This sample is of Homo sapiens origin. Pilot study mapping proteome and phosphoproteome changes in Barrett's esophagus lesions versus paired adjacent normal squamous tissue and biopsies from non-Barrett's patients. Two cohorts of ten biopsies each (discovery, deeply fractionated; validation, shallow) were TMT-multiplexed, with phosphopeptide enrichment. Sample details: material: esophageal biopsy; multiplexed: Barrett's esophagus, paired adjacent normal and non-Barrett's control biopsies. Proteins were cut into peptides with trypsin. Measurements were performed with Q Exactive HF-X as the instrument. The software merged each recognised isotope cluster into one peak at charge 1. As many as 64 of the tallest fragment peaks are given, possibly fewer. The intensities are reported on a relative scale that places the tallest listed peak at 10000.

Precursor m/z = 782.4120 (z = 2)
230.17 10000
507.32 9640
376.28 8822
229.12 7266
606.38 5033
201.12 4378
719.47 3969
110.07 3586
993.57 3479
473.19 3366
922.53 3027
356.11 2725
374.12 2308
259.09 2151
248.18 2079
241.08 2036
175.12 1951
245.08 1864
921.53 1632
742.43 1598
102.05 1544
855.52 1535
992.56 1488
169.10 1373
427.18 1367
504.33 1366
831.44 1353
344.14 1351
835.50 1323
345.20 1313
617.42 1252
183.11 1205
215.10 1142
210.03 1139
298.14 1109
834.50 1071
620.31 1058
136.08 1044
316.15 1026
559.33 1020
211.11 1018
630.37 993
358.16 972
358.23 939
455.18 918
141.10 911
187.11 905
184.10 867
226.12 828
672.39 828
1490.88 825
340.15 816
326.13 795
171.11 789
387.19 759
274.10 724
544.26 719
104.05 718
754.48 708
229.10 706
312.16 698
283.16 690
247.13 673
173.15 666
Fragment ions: y1 = 376.28; y2 = 507.32; y3 = 606.38; y4 = 719.47; y5 = 834.50; y6 = 921.53; y7 = 992.56; b2 = 229.12; b3 = 358.16; b4 = 473.19; b2-H2O = 211.11; b3-H2O = 340.15; b4-H2O = 455.18; a2 = 201.12; internal-VA = 171.11; internal-DV-CO = 187.11; internal-DV = 215.10; internal-EE-H2O = 241.08; internal-ED = 245.08; internal-EE = 259.09; internal-ASD = 274.10; internal-SDL-H2O = 298.14; internal-SDL = 316.15; internal-EDV-H2O = 326.13; internal-EDV = 344.14; internal-EED-H2O = 356.11; internal-EED = 374.12; internal-ASDL = 387.19; imm E = 102.05; imm M = 104.05; cleaved tag = 230.17
Sequences that fit:
1. VEEDVASDLVMK(+229.16) (prob. 99%)
PTMs: a TMT 6/10/11-plex tag on K12 | Theoretical neutral mass: 1562.8065 Da | Share of listed intensity explained: 66% | Cleavages seen: 10 of 11 | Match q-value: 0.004 | From protein: UDP-glucose:glycoprotein glucosyltransferase 1 (UGGT1, Q9NYU2) | Organism: Homo sapiens | Precursor neutral mass: 1562.809 Da | Residues the ladder does not order: V1-E2